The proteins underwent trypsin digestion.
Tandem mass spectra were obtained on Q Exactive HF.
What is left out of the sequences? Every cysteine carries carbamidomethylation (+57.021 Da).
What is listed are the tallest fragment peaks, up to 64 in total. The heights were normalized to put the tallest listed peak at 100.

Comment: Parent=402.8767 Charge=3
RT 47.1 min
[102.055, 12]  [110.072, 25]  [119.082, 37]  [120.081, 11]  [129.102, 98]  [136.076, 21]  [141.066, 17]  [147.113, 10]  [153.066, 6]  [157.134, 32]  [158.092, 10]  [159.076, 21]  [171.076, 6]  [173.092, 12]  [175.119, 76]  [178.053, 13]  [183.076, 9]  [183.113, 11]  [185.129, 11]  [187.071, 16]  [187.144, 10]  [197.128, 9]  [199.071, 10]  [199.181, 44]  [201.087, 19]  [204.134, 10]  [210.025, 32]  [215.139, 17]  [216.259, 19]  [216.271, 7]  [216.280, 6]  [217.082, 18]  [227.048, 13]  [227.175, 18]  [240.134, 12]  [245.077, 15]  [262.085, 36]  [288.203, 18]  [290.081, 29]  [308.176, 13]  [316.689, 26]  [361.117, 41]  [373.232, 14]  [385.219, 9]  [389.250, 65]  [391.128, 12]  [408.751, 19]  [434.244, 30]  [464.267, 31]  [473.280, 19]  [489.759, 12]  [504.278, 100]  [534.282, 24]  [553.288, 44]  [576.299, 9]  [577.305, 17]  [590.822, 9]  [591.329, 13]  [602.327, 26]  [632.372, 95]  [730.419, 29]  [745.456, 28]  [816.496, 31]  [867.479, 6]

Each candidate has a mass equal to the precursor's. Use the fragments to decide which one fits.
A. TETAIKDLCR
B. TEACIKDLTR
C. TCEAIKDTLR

C, namely TCEAIKDTLR.

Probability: 99%
Fragment annotation:
mz,ion
102.055,imm(E)
157.134,internal-AI-CO
158.092,y1-NH3
173.092,internal-EA-CO
175.119,y1
183.076,internal-EA-H2O
185.129,internal-AI
187.144,internal-TL-CO
197.128,internal-TL-H2O
199.071,internal-DT-H2O
201.087,internal-EA
215.139,internal-TL
217.082,internal-DT
262.085,b2
288.203,y2
290.081,internal-CE
308.176,y5-NH3^2+
316.689,y5^2+
361.117,internal-CEA
373.232,y6^2+
389.250,y3
391.128,b3
408.751,y7^2+
464.267,y8-H2O^2+
504.278,y4
553.288,y9^2+
632.372,y5
745.456,y6
816.496,y7